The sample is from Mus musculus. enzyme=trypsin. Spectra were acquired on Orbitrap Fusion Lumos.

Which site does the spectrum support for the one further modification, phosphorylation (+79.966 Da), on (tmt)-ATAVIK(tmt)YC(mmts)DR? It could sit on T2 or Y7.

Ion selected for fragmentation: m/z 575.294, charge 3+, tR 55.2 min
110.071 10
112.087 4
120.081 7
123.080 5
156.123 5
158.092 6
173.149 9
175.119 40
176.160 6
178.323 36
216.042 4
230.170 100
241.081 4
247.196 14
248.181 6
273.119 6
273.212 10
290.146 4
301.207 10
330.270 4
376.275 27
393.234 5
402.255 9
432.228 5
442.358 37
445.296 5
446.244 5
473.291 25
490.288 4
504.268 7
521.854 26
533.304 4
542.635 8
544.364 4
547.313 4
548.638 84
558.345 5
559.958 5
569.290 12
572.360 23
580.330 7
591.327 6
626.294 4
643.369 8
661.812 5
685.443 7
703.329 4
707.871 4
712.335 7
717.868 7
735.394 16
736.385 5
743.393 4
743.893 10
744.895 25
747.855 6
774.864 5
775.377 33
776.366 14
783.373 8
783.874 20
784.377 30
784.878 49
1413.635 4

Evidence: b3+ at 473.291, b6++ at 521.854 and b4+ at 572.360. Fits Y7. Does not fit T2. Modified at Y7: (tmt)-ATAVIK(tmt)Y(ph)C(mmts)DR.

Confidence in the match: 0.99
Interpreted peaks:
mz,ion
112.087,immonium R-NH3
158.092,y1-NH3+
175.119,y1+
216.042,immonium Y(ph)
230.170,cleaved tag
273.119,y2-NH3+
273.212,a1+
290.146,y2+
301.207,b1+
402.255,b2+
445.296,a3+
473.291,b3+
521.854,b6++
542.635,prec-H3PO4+++
544.364,a4+
569.290,prec-H2O+++
572.360,b4+
626.294,y7++
643.369,b7++
661.812,y8++
685.443,b5+
703.329,y9-H2O++
712.335,y9++
717.868,b8++
775.377,b9++